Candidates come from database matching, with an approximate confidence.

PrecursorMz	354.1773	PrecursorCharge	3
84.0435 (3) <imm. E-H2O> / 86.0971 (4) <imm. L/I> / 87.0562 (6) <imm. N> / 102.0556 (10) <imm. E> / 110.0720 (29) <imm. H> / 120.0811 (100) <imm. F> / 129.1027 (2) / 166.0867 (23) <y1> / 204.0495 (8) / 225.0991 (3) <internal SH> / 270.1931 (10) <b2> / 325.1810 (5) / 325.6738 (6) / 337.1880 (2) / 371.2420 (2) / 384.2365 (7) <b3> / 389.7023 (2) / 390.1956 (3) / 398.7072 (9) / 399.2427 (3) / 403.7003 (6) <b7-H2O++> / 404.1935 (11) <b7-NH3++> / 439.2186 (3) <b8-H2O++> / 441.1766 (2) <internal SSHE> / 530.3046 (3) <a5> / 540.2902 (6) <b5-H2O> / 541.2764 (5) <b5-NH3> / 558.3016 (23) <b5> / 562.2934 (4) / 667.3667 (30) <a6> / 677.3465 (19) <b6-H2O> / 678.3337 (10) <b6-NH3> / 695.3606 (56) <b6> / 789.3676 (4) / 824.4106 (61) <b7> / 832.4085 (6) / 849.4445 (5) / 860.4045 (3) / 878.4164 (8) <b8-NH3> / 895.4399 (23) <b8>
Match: RLNSSHEAF
Match confidence: high
PTMs: none
Formula: C45H69N15O15
Mass error: +0.3 ppm
Intensity explained: 88%
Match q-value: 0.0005
Protein: Dual serine/threonine and tyrosine protein kinase (DSTYK, Q6XUX3)
Location: 592-600
Protein's organism: Homo sapiens
Measured neutral mass: 1059.510 Da
Order not shown by the fragments: R1-L2

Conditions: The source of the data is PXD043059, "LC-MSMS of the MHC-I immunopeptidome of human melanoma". The sample was taken from Homo sapiens. Sample details: extract: MHC class I immunoprecipitated peptides. Protease treatment was omitted before the peptides were measured. Instrument | orbitrap.